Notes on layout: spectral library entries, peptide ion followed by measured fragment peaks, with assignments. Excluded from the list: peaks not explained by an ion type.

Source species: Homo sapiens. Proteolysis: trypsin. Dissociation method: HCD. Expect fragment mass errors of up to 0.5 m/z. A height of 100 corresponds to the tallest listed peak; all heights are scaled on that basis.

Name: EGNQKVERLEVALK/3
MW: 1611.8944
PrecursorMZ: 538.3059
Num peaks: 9
129.2 100 y1-H2O
243.2 5 y2-NH3
283.3 17 b3-H2O
412.3 11 y4-H2O or b4-NH3
430.3 9 y4
672.5 11 y6
673.4 5 y6 13C
828.4 15 y7
829.4 8 y7 13C
Confidence: 0.95

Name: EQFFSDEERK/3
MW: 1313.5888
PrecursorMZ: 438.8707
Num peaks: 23
120.1 100 immonium F
129.2 38 y1-H2O
147.2 8 y1
240.2 16 b2-H2O
258.2 5 b2
303.3 6 y2
382.4 28 y6 2+
387.3 5 b3-H2O
415.3 4 y3-NH3
432.3 13 y3
455.9 25 y7 2+
529.5 9 y8 2+
543.4 4 y4-H2O
561.4 14 y4
562.4 5 y4 13C
585.2 16 b9 2+
676.4 16 y5
677.4 6 y5 13C
745.4 4 y6-H2O
763.4 42 y6
764.4 18 y6 13C
910.5 10 y7
911.5 5 y7 13C
Confidence: 0.99